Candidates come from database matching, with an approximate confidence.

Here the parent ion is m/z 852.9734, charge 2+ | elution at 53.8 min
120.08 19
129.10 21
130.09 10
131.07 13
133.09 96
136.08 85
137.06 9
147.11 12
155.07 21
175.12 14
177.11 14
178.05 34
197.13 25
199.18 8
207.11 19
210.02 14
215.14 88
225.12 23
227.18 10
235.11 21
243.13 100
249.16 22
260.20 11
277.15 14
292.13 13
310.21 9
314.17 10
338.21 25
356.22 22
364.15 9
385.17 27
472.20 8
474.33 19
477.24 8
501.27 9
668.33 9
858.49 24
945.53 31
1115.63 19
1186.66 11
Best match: ELLYAGISPTADTILK (prob. 99%)
Mods: none; Elemental formula: C78H129N17O25; Precursor error: -1.4 ppm; Cleavages seen: 9 of 15; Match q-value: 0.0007; Residues whose order the peaks leave open: E1-L2, G6-I7, P9-D12, T13-I14
Peak annotations: 147.11 = y_1 | 260.20 = y_2 | 474.33 = y_4 | 858.49 = y_8 | 945.53 = y_9 | 1115.63 = y_11 | 1186.66 = y_12 | 243.13 = b_2 | 356.22 = b_3 | 129.10 = y_1-H2O | 130.09 = y_1-NH3 | 225.12 = b_2-H2O | 338.21 = b_3-H2O | 501.27 = b_4-H2O | 215.14 = a_2 | 199.18 = internal-LL-CO | 207.11 = internal-YA-CO | 227.18 = internal-LL | 235.11 = internal-YA | 249.16 = internal-LY-CO | 277.15 = internal-LY | 292.13 = internal-YAG | 385.17 = internal-PTAD | 136.08 = Imm-Y

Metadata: Origin (species): Xenopus laevis. The study isolates L-bodies, RNA-protein condensates involved in RNA localization in Xenopus oocytes, and characterizes their proteome. Cross-linked stage II oocyte lysate was separated by size-exclusion chromatography, and void-volume fraction pools were immunoprecipitated with antibodies against an hnRNP protein or Staufen, or with control IgG, for LC-MS/MS. Recorded for this sample: material: oocyte lysate, cross-linked, size-exclusion void-volume fractions; time: stage II oocyte. Proteolytic enzyme: trypsin. The mass spectrometer was Q Exactive.